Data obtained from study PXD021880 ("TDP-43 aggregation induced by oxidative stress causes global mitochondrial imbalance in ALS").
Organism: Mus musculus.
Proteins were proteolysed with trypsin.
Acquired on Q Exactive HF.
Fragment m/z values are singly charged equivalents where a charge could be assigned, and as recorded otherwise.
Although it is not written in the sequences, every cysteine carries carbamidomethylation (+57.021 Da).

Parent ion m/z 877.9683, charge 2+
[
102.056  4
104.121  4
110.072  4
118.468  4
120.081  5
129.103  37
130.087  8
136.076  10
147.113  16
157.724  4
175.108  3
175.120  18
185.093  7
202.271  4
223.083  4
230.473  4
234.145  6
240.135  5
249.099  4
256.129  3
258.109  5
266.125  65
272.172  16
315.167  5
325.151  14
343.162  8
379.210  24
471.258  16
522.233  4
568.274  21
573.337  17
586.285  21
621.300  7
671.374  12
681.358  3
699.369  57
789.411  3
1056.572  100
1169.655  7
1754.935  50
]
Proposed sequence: KGEK[+27.9949]DIPGLTDTTVPR
ID confidence: 40%
Competing matches: K[+27.9949]GEKDIPGLTDTTVPR (35%); [+27.9949]-KGEKDIPGLTDTTVPR (10%)
These differ only in where the modification sits.
Protein: Small ribosomal subunit protein eS6 (Rps6, P62754) | Position in protein: 116-131 | Protein's organism: Mus musculus
Peak identities for the first candidate: 102.056 -> imm(E) | 175.120 -> y1 | 272.172 -> y2 | 315.167 -> b3 | 325.151 -> internal GEK[+27.9949]-H2O | 343.162 -> internal GEK[+27.9949] | 471.258 -> b4 | 568.274 -> b5-H2O | 573.337 -> y5 | 586.285 -> b5 | 671.374 -> a6 | 681.358 -> b6-H2O | 699.369 -> b6 | 789.411 -> y7 | 1056.572 -> y10 | 1169.655 -> y11 | 1754.935 -> precursor